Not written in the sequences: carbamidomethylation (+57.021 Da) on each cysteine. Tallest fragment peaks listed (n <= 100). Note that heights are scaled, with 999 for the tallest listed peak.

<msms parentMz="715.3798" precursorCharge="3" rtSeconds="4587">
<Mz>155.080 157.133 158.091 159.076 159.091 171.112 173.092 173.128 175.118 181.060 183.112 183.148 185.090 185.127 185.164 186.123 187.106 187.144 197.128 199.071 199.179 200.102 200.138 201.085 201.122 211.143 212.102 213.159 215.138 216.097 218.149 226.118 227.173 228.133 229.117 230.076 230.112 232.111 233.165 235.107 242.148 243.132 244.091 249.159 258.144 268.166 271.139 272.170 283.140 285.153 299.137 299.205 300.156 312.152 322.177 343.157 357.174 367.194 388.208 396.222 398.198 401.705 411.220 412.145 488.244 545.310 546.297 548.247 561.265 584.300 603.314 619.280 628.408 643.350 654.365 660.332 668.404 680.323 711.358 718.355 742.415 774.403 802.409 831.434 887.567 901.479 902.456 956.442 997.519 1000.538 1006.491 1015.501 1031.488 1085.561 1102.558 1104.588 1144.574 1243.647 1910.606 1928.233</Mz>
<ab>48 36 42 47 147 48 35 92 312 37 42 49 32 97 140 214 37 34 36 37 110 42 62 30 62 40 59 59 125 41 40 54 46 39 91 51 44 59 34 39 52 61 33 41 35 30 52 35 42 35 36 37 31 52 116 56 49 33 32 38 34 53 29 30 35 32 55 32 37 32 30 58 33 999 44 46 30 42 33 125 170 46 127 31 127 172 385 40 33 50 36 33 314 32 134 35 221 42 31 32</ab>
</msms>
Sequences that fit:
1. LQDAGVFAVVLECVPSNVAR | 99%
Modified residues: only the fixed ones
Formula: C94H154N26O29S
Monoisotopic mass: 2143.1096 Da
Precursor mass error: +3.7 ppm
Backbone bonds with an ion: 12 of 19
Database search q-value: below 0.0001
Species: Phaeodactylum tricornutum
Order not fixed by the main ion series: L1-Q2, A4-V6, F7-A8, S16-A19
What each peak is: 158.091 (y1-NH3) | 171.112 (int AV) | 175.118 (y1) | 185.090 (int PS) | 185.164 (int VL-CO) | 197.128 (int VP) | 213.159 (int VL) | 215.138 (int LE-CO) | 216.097 (int QD-CO) | 228.133 (int AGV) | 242.148 (b2) | 243.132 (int LE) | 244.091 (int QD) | 285.153 (int NVA) | 322.177 (y6++) | 343.157 (int DAGV) | 357.174 (b3) | 546.297 (y5) | 584.300 (b6) | 643.350 (y6) | 742.415 (y7) | 802.409 (b8) | 901.479 (b9) | 902.456 (y8) | 1000.538 (b10) | 1031.488 (y9) | 1144.574 (y10) | 1243.647 (y11)

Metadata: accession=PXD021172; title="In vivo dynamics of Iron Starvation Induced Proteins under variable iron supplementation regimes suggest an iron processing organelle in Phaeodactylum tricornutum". Material from Phaeodactylum tricornutum was analysed. Recorded for this sample: material: cells. Protein digestion was performed with trypsin. Instrument for these spectra: Q Exactive Plus.